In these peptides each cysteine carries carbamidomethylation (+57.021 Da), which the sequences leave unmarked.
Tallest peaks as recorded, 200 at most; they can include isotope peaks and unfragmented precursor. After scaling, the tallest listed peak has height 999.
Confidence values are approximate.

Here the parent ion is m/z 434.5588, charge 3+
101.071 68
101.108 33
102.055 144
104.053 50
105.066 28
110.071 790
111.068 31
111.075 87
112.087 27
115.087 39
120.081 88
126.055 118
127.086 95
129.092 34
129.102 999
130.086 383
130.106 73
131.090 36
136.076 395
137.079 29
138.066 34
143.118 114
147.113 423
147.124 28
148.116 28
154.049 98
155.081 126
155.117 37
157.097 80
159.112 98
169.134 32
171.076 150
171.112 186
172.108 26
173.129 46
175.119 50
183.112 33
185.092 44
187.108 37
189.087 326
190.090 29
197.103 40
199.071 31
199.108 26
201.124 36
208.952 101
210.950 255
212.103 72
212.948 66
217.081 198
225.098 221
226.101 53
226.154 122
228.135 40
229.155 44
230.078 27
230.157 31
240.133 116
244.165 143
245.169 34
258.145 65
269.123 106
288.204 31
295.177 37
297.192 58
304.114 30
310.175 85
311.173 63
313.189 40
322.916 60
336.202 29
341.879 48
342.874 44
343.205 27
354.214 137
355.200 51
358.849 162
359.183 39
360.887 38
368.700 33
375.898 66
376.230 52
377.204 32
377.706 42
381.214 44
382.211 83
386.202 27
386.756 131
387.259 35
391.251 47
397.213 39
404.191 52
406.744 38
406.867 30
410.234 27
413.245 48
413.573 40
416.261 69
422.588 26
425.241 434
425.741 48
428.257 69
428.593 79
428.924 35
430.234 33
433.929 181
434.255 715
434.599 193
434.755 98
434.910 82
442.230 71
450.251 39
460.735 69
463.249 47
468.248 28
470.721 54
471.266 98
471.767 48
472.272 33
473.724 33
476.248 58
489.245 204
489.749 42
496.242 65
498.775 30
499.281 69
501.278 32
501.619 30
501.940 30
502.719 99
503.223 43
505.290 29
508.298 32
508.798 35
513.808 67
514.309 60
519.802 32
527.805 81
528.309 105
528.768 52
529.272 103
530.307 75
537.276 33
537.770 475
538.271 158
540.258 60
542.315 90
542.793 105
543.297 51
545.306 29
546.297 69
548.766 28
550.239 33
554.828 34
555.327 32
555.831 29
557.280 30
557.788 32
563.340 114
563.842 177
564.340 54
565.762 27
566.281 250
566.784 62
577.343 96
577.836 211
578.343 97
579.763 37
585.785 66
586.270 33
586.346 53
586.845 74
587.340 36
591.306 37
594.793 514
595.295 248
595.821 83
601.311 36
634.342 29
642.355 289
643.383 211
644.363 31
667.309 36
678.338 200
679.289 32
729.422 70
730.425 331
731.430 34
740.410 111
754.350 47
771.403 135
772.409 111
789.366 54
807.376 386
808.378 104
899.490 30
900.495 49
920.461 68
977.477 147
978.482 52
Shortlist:
  LGGPGIESQCRK [0.99]
Molecular formula: C53H92N18O18S
Cleavages seen: 10 of 11
From protein: Hydroxysteroid dehydrogenase-like protein 2 (HSDL2, Q6YN16)
Protein positions: 209-220
Order not fixed by the main ion series: C10-R11
Identified fragments:
mz,ion
129.102,y1-H2O
594.793,y11²⁺
537.770,y9²⁺
147.113,y1
807.376,y6
130.086,y1-NH3
566.281,y10²⁺
595.295,y11²⁺ iso1
489.245,y8²⁺
678.338,y5
171.112,b2
358.849,y9³⁺
538.271,y9²⁺ iso1
977.477,y8
102.055,Imm-E
354.214,a5
143.118,a2
269.123,int. GGPG
808.378,y6 iso1
382.211,b5
130.106,y1-H2O iso1
212.103,int. GGP
460.735,y7²⁺
101.071,Imm-Q
920.461,y7
585.785,y11-H2O²⁺
566.784,y10²⁺ iso1
789.366,y6-H2O
978.482,y8 iso1
404.191,y6²⁺
528.768,y9-H2O²⁺
463.249,y3
489.749,y8²⁺ iso1
228.135,b3
359.183,y9³⁺ iso1
591.306,y4
131.090,y1-NH3 iso1
101.108,Imm-K
586.270,y11-NH3²⁺
557.280,y10-H2O²⁺
148.116,y1 iso1
112.087,Imm-R-NH3

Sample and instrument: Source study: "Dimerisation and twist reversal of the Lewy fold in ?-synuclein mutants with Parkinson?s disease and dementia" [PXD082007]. The sample is from Homo sapiens. The sample: material: brain; extract: sarkosyl-insoluble fraction; method: label-free LC-MS/MS, Q Exactive Plus. Digestion enzyme: trypsin. The technique used to fragment the peptides was HCD.